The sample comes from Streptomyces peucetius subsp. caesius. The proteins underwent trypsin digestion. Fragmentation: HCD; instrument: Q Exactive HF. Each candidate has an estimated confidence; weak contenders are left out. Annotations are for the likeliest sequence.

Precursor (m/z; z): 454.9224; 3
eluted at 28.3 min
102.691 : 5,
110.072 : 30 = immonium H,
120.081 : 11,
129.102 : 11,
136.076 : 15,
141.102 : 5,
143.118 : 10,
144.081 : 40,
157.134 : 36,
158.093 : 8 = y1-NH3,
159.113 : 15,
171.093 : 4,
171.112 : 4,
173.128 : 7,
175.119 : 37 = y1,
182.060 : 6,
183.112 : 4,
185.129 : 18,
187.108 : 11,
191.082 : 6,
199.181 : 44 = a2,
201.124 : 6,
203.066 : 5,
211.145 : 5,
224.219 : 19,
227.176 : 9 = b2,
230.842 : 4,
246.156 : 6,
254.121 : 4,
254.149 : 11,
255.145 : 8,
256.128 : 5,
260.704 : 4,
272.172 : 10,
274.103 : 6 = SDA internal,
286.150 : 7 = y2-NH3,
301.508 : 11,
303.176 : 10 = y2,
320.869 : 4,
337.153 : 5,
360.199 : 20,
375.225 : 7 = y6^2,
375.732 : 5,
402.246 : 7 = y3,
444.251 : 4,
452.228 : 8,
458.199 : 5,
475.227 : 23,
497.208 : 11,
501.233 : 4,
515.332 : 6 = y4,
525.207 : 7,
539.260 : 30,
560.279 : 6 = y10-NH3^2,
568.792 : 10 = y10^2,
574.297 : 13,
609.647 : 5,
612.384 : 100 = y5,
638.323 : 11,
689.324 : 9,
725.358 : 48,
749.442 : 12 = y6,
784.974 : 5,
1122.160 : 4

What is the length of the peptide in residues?
12 residues.

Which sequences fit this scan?
* ILSDANHPLVQR (confidence 99%)

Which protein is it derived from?
Succinate--CoA ligase [ADP-forming] subunit beta (sucC, A0ABY6IA98), residues 363 to 374.

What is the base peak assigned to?
It is y5 at m/z 612.384: the last 5 residues (PLVQR), charge 1+.

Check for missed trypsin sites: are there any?
None.